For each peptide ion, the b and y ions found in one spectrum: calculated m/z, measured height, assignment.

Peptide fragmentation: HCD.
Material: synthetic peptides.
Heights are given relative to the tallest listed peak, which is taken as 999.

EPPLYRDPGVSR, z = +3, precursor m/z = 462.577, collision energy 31
580.31,999 "y(10)++"
515.29,769 "y(5)"
475.25,400 "y(8)++"
531.79,330 "y(9)++"
393.71,150 "y(7)++"
418.24,80 "y(4)"
175.12,70 "y(1)"
258.15,30 "y(5)++"
262.15,30 "y(2)"
630.32,30 "y(6)"
227.10,20 "b(2)"
361.22,20 "y(3)"

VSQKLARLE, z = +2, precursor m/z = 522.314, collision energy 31
472.78,999 "y(8)++"
601.37,699 "y(5)"
729.46,460 "y(6)"
488.28,420 "y(4)"
429.26,200 "y(7)++"
392.25,130 "b(7)++"
857.52,130 "y(7)"
187.11,100 "b(2)"
365.23,100 "y(6)++"
417.25,90 "y(3)"
556.35,90 "b(5)"
448.79,80 "b(8)++"
148.06,70 "y(1)"
944.55,60 "y(8)"
315.17,40 "b(3)"
443.26,40 "b(4)"
261.14,30 "y(2)"
627.38,20 "b(6)"
783.48,20 "b(7)"

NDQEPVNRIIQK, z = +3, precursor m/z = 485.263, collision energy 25
484.31,999 "y(8)++"
612.86,589 "y(10)++"
548.83,440 "y(9)++"
670.37,370 "y(11)++"
230.08,180 "b(2)"
147.11,80 "y(1)"
358.14,60 "b(3)"
967.60,50 "y(8)"
435.78,40 "y(7)++"
487.18,40 "b(4)"
275.17,30 "y(2)"
386.25,20 "y(6)++"
388.26,20 "y(3)"
771.48,20 "y(6)"
329.22,10 "y(5)++"

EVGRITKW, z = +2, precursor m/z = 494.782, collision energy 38
784.47,999 "b(7)"
205.10,828 "y(1)"
760.45,771 "y(6)"
442.24,357 "b(4)"
656.37,228 "b(6)"
333.19,143 "y(2)"
859.51,143 "y(7)"
229.12,71 "b(2)"
430.26,71 "y(7)++"
555.32,71 "b(5)"

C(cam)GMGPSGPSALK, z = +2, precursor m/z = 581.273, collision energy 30
813.45,999 "y(9)"
218.06,609 "b(2)"
756.43,529 "y(8)"
349.10,470 "b(3)"
944.49,270 "y(10)"
1001.51,130 "y(11)"
378.72,120 "y(8)++"
406.12,120 "b(4)"
572.34,120 "y(6)"
147.11,110 "y(1)"
659.37,80 "y(7)"
515.32,70 "y(5)"
260.20,60 "y(2)"
331.23,30 "y(3)"
407.23,30 "y(9)++"
472.75,20 "y(10)++"
1015.43,20 "b(11)"